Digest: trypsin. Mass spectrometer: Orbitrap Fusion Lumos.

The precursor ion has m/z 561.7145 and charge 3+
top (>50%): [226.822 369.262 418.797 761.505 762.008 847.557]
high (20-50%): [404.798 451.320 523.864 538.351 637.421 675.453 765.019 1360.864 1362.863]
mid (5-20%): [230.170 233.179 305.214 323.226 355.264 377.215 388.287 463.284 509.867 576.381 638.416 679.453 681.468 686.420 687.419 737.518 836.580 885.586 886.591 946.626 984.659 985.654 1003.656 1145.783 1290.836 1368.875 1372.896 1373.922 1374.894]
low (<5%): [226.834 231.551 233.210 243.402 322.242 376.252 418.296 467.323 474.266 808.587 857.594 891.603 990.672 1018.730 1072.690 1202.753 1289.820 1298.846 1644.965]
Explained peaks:
y1 +K[TMTpro]: 451.32
y2 +S: 538.35
y3 +V: 637.42
y5 +PI: 847.56
y6 +V: 946.63
b1 +[TMTpro]-K[TMTpro]: 737.52
b1 2+: 369.26
b2 +V: 836.58
b2 2+: 418.80
b3 2+ +P: 467.32
b4 2+ +I: 523.86
b5 +V: 1145.78
a2: 808.59
intact tag: 305.21
Sequence: [TMTpro]-K[TMTpro]VPIVSK[TMTpro] [0.99]
Modified residues: a TMTpro tag on the N-terminus, a TMTpro tag on K1 and a TMTpro tag on K7
Theoretical neutral mass: 1682.1276 Da
Precursor error: -3.5 ppm
Intensity explained: 38%
Bond coverage: 6 of 6
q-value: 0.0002
Observed mass: 1682.122 Da
Stretches of unproven order: none